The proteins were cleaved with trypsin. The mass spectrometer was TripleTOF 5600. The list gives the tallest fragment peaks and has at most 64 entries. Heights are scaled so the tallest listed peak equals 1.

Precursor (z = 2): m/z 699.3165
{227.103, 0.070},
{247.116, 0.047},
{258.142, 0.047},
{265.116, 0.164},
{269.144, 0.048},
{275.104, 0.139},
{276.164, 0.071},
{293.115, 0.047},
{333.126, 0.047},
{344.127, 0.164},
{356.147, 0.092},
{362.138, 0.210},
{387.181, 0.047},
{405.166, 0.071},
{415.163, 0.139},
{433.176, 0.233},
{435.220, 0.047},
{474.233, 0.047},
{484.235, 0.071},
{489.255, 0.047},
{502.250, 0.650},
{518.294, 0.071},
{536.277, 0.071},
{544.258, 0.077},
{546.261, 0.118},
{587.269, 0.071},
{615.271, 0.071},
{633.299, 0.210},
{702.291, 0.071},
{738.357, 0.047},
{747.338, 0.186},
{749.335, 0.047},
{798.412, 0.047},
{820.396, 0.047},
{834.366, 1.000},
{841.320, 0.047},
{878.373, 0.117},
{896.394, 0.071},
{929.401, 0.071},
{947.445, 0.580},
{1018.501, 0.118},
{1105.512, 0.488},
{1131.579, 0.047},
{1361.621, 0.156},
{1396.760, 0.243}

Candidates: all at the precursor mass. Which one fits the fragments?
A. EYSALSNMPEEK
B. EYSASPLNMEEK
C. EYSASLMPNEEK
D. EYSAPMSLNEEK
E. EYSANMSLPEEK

Answer: A, EYSALSNMPEEK. b and y ions with a match: 10 for A, 5 for B, 6 for C, 5 for D and 7 for E.

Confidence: 0.99
Peak labels:
- y_7, 834.366
- y_4, 502.250
- y_8, 947.445
- y_10, 1105.512
- b_4-H2O, 433.176
- b_3-H2O, 362.138
- y_5, 633.299
- y_6, 747.338
- a_2, 265.116
- b_2-H2O, 275.104
- b_5-H2O, 546.261
- y_9, 1018.501
- b_8-H2O, 878.373
- internal PEE, 356.147
- y_10-H2O++, 544.258
- y_4-H2O, 484.235
- y_5-H2O, 615.271
- b_8, 896.394
- internal PE, 227.103
- y_2-H2O, 258.142
- b_2, 293.115
- internal SNM, 333.126
- y_3-H2O, 387.181
- y_8++, 474.233